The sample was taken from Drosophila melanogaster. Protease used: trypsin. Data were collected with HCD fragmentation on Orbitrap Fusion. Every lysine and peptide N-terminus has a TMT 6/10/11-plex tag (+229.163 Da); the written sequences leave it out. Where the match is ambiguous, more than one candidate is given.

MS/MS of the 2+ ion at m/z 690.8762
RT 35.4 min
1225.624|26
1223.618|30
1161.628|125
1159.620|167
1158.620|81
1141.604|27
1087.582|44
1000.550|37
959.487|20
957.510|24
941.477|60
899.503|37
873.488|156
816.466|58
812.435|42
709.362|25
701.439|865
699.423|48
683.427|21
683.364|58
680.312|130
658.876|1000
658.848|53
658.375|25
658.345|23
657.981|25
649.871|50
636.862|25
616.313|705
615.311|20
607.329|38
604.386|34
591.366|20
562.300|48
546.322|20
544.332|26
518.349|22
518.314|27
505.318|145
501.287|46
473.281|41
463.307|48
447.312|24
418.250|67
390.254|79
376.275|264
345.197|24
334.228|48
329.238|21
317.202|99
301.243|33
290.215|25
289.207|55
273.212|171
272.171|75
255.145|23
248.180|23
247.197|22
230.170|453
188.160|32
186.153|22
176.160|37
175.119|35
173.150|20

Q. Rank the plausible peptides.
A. STM[+15.9949]DPVEK, probability 0.99

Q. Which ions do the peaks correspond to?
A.
mz,ion
376.275,y1
505.318,y2
604.386,y3
701.439,y4
816.466,y5
317.202,b1
418.250,b2
680.312,b4
683.427,y4-H2O
899.503,y6-CH4SO
1000.550,y7-CH4SO
501.287,b3-CH4SO
616.313,b4-CH4SO
812.435,b6-CH4SO
941.477,b7-CH4SO
289.207,a1
390.254,a2
658.876,p-CH4SO++
230.170,whole tag

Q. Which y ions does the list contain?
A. y1, y2, y3, y4 and y5.

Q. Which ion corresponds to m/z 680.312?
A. Peak m/z 680.312 -> b4: the first 4 residues (STMD), charge 1+.

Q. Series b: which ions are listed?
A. b1, b2 and b4.

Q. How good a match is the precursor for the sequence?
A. The calculated m/z is 690.8759, so the error is +0.5 ppm.